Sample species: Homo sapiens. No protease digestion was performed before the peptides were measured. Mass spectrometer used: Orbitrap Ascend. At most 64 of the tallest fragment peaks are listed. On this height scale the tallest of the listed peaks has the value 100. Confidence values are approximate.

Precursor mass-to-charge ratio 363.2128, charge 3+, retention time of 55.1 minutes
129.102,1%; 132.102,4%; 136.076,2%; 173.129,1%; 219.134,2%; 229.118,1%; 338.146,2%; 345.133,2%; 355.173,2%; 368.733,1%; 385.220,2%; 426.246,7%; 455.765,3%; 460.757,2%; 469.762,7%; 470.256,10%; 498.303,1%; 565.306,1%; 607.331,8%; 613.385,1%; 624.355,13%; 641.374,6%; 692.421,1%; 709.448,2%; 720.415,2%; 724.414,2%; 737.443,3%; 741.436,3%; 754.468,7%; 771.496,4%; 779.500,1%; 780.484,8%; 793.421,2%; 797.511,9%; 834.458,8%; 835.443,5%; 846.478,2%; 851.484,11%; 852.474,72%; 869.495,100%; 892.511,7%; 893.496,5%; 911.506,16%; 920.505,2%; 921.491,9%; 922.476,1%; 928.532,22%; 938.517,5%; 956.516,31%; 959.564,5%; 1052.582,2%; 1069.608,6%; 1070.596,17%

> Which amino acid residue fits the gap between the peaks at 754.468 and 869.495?
A difference of 115.027 is observed; it matches aspartate (D), residue mass 115.027.

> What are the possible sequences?
QSRIRIDSL
Reliability: 0.99
Alternatives: n/a

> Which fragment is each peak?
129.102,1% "none"; 132.102,4% "y1"; 136.076,2% "none"; 173.129,1% "none"; 219.134,2% "y2"; 229.118,1% "internal ID"; 338.146,2% "none"; 345.133,2% "none"; 355.173,2% "b3-NH3"; 368.733,1% "b6-H2O^2+"; 385.220,2% "internal RID"; 426.246,7% "b7-H2O^2+"; 455.765,3% "none"; 460.757,2% "none"; 469.762,7% "b8-H2O^2+"; 470.256,10% "b8-NH3^2+"; 498.303,1% "internal IRID"; 565.306,1% "none"; 607.331,8% "none"; 613.385,1% "none"; 624.355,13% "b5-NH3"; 641.374,6% "none"; 692.421,1% "none"; 709.448,2% "none"; 720.415,2% "none"; 724.414,2% "none"; 737.443,3% "b6-NH3"; 741.436,3% "none"; 754.468,7% "b6"; 771.496,4% "none"; 779.500,1% "none"; 780.484,8% "none"; 793.421,2% "none"; 797.511,9% "none"; 834.458,8% "none"; 835.443,5% "none"; 846.478,2% "none"; 851.484,11% "b7-H2O"; 852.474,72% "b7-NH3"; 869.495,100% "b7"; 892.511,7% "none"; 893.496,5% "none"; 911.506,16% "none"; 920.505,2% "none"; 921.491,9% "none"; 922.476,1% "none"; 928.532,22% "none"; 938.517,5% "b8-H2O"; 956.516,31% "none"; 959.564,5% "y8"; 1052.582,2% "none"; 1069.608,6% "none"; 1070.596,17% "none"

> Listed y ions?
y1, y2 and y8.

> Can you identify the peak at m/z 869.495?
Ion: b7. m/z: 869.495. Corresponds to the first 7 residues (QSRIRID), charge 1+.

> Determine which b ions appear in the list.
b6 and b7.

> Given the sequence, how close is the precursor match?
The deviation from the calculated m/z of 363.2121 is +1.8 ppm.